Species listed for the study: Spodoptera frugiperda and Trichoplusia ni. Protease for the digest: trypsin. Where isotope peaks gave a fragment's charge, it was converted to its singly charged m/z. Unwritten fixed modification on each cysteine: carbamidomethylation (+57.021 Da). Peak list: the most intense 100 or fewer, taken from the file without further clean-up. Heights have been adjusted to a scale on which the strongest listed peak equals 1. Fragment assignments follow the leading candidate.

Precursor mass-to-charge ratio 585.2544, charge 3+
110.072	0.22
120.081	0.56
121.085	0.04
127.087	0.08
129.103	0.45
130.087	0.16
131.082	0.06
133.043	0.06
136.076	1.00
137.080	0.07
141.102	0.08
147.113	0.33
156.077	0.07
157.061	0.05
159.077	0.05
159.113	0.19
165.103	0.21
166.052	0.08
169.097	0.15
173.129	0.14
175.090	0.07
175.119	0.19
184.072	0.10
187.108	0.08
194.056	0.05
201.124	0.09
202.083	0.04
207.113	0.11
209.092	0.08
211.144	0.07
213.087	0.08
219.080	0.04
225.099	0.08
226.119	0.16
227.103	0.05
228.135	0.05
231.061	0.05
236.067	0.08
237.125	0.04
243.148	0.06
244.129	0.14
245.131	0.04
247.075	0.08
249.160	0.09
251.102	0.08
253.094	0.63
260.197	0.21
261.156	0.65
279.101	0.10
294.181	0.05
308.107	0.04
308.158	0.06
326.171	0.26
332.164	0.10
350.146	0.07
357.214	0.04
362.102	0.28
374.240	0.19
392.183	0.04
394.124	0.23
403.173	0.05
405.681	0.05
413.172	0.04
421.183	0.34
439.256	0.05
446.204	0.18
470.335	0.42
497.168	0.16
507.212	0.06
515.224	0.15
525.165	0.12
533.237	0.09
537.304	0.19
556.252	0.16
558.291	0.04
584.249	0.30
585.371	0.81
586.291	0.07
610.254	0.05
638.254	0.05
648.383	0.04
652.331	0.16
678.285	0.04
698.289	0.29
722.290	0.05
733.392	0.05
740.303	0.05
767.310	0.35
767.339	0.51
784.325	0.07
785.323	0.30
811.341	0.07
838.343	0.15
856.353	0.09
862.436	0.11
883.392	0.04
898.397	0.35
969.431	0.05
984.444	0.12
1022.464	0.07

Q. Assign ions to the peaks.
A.
147.113	y1+
261.156	y2+
131.082	y2++
374.240	y3+
537.304	y4+
652.331	y5+
898.397	y7+
969.431	y8+
253.094	b2+
350.146	b3+
421.183	b4+
698.289	b6+
785.323	b7+
856.353	b8+
129.103	y1-H2O+
130.087	y1-NH3+
243.148	y2-H2O+
244.129	y2-NH3+
357.214	y3-NH3+
403.173	b4-H2O+
767.310	b7-H2O+
838.343	b8-H2O+
225.099	a2+
141.102	internal PA-CO
159.077	internal SA
169.097	internal PA
184.072	internal NS-H2O
202.083	internal NS
219.080	internal MD-CO
228.135	internal IN
231.061	internal DD
247.075	internal MD
332.164	internal PAY
362.102	internal MDD
392.183	internal DYI
394.124	internal DDY
446.204	internal PAYN
507.212	internal DDYI
525.165	internal MDDY
533.237	internal PAYNS
110.072	imm(H)
136.076	imm(Y)
137.080	imm(Y) isotope
245.131	y2-NH3+ isotope

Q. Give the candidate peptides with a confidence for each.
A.
1) DHPAYNSAMDDYINK (prob. 0.99)